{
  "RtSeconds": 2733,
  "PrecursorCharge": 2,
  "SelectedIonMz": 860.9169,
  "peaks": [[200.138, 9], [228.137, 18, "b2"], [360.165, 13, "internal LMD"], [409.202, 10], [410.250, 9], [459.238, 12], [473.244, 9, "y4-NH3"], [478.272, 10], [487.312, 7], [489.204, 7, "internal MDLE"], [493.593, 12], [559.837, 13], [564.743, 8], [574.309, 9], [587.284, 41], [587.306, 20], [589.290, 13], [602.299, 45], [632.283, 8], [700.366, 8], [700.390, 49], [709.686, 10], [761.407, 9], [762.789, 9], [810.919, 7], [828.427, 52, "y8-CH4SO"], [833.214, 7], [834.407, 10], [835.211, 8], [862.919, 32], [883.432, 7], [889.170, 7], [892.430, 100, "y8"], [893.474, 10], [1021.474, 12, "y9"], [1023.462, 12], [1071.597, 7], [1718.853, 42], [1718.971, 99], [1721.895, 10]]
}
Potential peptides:
  [Carbamidomethyl]-AVLMDLEPGTM[Oxidation]DSLR [outside chance]
  [Carbamidomethyl]-AVLMDLEPGTM[Oxidation]DSIR [outside chance]
Measured neutral mass: 1719.819 Da

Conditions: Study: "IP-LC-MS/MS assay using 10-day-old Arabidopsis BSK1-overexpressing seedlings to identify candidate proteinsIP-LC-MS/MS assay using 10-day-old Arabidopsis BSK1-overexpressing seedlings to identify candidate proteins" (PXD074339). Sample source (organism): Arabidopsis thaliana. Sample details: material: seedlings; time: 10 days; extract: anti-GFP immunoprecipitation. The protease used was trypsin. Peptides were fragmented with CID and the spectra were recorded on timsTOF Pro.